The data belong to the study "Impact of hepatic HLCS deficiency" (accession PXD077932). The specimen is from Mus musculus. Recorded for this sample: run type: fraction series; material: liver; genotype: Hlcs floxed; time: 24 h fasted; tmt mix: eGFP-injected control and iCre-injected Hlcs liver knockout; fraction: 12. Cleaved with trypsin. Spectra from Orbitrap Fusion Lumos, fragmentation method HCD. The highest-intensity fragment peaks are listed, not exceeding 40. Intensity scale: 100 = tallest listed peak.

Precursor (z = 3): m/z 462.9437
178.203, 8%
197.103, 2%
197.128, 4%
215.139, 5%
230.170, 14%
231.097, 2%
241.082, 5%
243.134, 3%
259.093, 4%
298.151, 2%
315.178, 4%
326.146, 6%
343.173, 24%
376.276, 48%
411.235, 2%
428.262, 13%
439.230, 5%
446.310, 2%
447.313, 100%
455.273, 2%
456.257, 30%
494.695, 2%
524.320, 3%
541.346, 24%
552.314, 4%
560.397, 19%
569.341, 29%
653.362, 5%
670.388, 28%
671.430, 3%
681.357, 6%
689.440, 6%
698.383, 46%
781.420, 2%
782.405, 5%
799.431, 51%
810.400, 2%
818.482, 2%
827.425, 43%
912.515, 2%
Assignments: y1 +K(tmt) = 376.276, y2 +A = 447.313, y3 +I = 560.397, y4 +E = 689.440, y5 +E = 818.482, b3 +RGE = 343.173, b4 +I = 456.257, b5 +L = 569.341, b6 +E = 698.383, b7 +E = 827.425, y4-H2O = 671.430, b2-NH3 = 197.103, b3-NH3 = 326.146, b4-NH3 = 439.230, b5-NH3 = 552.314, b6-NH3 = 681.357, b7-NH3 = 810.400, a3 = 315.178, a4 = 428.262, a5 = 541.346, a6 = 670.388, a7 = 799.431, int(EI-CO) = 215.139, int(EE-CO) = 231.097, int(EE-H2O) = 241.082, int(EI) = 243.134, int(EE) = 259.093, cleaved tag = 230.170
Call: RGEILEEIAK(tmt) [99%]
Modifications: a TMT 6/10/11-plex tag on K10
Formula: C58[13C]4H108N15[15N]O19
Theoretical neutral mass: 1385.8081 Da
Mass error: +0.8 ppm
Share of listed intensity explained: 93%
Cleavages seen: 7 of 9
Measured neutral mass: 1385.809 Da
Order not fixed by the main ion series: R1-E3